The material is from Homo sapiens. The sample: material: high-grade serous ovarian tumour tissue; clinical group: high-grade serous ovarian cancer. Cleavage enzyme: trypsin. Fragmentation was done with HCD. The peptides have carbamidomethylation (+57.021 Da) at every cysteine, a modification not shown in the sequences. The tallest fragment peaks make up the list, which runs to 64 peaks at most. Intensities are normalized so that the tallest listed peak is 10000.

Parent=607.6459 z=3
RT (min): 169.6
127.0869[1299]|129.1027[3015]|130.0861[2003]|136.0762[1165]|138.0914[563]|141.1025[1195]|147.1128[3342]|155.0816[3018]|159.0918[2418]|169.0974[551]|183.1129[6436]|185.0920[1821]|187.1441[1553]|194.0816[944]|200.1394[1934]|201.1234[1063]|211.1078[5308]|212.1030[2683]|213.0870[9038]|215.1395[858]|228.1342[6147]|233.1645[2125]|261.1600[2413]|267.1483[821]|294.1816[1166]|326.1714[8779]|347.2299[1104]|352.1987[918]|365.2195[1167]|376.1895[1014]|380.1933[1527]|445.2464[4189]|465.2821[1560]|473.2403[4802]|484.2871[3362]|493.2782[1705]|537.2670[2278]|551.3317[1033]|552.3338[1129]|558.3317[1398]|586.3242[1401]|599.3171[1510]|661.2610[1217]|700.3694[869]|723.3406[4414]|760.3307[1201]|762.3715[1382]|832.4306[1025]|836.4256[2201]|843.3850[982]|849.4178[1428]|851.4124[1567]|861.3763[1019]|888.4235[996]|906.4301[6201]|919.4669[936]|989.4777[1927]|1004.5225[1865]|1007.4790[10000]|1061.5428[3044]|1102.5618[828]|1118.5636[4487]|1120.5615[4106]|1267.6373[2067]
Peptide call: LNPDLFITGSYDHTVK at M+1 (prob. 90%)
Mods: none | Intensity explained: 48% | Measured neutral mass: 1819.916 Da (M+1 peak)
Peak assignments:
y1 147.1128
y3 347.2299
y4 484.2871
y5 599.3171
y6 762.3715
y7 849.4178
y8 906.4301
y9 1007.4790
y10 1120.5615
y11 1267.6373
b2 228.1342
b6 700.3694
y1-18 129.1027
y1-17 130.0861
y8-18 888.4235
y9-18 989.4777
y10-18 1102.5618
b2-17 211.1078
a2 200.1394
internal-PDL 326.1714
internal-DLF 376.1895
internal-PDLF 473.2403
internal-PDLFI 586.3242
immonium Y 136.0762